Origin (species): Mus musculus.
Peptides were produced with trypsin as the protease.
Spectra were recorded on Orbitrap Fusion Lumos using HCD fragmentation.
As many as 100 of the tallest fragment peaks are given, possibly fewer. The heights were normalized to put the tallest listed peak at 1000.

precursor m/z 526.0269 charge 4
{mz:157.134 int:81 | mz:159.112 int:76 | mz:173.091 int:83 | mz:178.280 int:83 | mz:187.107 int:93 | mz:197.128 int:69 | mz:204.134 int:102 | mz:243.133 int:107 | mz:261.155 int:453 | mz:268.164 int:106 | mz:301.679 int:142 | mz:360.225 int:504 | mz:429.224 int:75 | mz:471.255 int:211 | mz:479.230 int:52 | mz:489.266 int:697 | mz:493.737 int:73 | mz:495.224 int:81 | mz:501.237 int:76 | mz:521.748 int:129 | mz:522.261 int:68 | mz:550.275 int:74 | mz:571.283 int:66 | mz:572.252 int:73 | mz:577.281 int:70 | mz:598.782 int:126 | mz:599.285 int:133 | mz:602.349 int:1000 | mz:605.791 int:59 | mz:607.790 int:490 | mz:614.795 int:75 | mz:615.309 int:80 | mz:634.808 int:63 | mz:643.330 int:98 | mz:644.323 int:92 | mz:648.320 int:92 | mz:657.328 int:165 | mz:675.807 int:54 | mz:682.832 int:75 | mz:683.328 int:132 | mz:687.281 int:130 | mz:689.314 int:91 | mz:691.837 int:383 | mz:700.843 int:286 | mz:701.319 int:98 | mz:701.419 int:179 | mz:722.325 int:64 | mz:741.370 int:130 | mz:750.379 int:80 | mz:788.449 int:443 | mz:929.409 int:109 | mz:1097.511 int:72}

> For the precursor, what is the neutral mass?
Take the m/z, subtract 1.00728, multiply what remains by 4, and you get 2100.078 Da.

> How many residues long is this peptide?
It contains 19 residues.

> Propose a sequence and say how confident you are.
ATLK[GG]DDRGQDVSVLEVGGK
Confidence in the match: 99%

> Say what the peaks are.
- 602.349: y6
- 489.266: y5
- 360.225: y4
- 607.790: b10++
- 261.155: y3
- 788.449: y8
- 691.837: b12-H2O++
- 700.843: b12++
- 471.255: y5-H2O
- 701.419: y7
- 657.328: b11++
- 301.679: y6++
- 599.285: b10-NH3++
- 741.370: b13-H2O++
- 598.782: b10-H2O++
- 243.133: int LE
- 268.164: b3-H2O
- 204.134: y2
- 643.330: b5
- 187.107: y2-NH3
- 648.320: b11-H2O++
- 173.091: b2
- 750.379: b13++
- 550.275: b9++